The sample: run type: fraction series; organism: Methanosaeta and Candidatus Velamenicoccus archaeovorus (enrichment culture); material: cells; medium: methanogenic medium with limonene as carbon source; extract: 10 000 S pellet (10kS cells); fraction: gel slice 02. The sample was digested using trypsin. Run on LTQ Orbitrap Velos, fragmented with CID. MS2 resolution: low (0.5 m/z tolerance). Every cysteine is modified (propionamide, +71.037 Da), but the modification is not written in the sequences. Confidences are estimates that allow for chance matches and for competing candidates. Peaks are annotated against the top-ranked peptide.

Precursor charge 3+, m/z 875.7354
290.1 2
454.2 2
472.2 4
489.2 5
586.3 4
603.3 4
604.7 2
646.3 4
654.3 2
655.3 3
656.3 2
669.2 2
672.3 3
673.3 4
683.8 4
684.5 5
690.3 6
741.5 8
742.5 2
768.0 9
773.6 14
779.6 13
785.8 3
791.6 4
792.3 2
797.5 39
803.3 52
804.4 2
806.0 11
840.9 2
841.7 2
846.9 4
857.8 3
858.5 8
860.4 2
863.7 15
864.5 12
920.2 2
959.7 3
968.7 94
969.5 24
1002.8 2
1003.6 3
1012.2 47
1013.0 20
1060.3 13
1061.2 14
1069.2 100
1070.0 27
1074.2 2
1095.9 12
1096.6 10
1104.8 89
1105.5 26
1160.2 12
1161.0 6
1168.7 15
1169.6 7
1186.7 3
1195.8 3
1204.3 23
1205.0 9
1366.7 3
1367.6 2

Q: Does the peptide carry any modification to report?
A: No reportable modification.

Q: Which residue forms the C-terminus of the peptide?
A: Arginine, i.e. R.

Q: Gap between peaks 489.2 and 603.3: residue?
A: Measured gap 114.1 versus residue mass 114.0: a match to asparagine (N).

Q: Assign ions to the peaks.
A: b3 = 290.1, b5-17 = 472.2, b5 = 489.2, b6-17 = 586.3, b6 = 603.3, y10^2 = 655.3, b7-18 = 672.3, b7-17 = 673.3, y11^2 = 683.8, b7 = 690.3, y12^2 = 741.5, y20^3 = 779.6, y21^3 = 803.3, y13^2 = 806.0, y14^2 = 863.7, y15^2 = 920.2, y16^2 = 968.7, y17^2 = 1012.2, y18-18^2 = 1060.3, y18^2 = 1069.2, y19-18^2 or y19-17^2 = 1095.9, y19^2 = 1104.8, y20^2 = 1168.7, y21^2 = 1204.3, y11 = 1366.7, y11+i = 1367.6

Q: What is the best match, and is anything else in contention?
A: SMAQANSPLDEDGTFQEKDVICR
Chance of being right: 99%